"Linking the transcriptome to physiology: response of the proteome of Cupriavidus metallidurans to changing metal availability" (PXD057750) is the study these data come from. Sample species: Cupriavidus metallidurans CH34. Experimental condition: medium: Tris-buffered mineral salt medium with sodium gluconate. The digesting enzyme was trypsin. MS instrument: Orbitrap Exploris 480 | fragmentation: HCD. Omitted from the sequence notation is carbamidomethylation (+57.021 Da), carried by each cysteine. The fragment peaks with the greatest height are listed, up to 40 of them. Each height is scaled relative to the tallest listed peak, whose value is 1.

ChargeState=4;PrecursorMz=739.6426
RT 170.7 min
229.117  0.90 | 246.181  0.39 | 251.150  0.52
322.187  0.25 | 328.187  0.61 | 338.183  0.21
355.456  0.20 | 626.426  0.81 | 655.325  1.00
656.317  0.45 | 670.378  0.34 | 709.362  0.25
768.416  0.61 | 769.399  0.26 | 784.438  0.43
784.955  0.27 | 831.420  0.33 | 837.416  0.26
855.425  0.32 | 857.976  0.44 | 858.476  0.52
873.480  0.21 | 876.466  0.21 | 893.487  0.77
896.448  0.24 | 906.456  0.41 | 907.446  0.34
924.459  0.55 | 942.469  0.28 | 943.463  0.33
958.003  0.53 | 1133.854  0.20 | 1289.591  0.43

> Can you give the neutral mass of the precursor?
From (m/z − 1.00728) × 4 we get 2954.541 Da.

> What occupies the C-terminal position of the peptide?
Lysine [K].

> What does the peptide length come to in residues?
A total of 27 residues.

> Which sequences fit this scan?
LHAFADISSVEAFLDELAERDPALVVK (prob. 99%)

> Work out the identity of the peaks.
int(DI)	229.117
y2	246.181
b2	251.150
b3	322.187
y6	626.426
b6	655.325
y12++	670.378
b7	768.416
y14++	784.438
b8-H2O	837.416
b8	855.425
y15++	857.976
y15++ isotope	858.476
y16++	893.487
b9-H2O	924.459
b9	942.469
y17++	958.003